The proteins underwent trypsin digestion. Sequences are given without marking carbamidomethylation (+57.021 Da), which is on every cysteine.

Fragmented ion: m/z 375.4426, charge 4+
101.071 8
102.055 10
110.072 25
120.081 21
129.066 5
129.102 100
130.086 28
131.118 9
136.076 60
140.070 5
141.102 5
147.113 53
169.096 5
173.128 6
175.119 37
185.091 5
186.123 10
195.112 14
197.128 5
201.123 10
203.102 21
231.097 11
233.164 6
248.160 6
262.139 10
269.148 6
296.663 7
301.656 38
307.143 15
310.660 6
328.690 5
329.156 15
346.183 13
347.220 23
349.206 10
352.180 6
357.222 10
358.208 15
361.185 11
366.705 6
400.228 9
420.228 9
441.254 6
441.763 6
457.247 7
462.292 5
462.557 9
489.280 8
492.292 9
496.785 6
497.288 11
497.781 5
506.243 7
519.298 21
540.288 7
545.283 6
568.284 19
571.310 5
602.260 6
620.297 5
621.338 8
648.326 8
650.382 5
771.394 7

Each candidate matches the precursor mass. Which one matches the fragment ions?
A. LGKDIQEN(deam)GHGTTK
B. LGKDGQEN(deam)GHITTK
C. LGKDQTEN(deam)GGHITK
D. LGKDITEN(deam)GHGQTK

B. A count of matched b and y ions gives 4 for A, 7 for B, 3 for C and 3 for D.

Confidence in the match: probable
Peak identities: {"147.113": "y1", "248.160": "y2", "349.206": "y3", "462.292": "y4", "328.690": "y6++", "771.394": "y7", "462.557": "y13+++", "129.102": "y1-H2O", "130.086": "y1-NH3", "506.243": "y9-NH3++", "141.102": "b3-H2O++", "101.071": "imm(Q)", "102.055": "imm(E)", "110.072": "imm(H)"}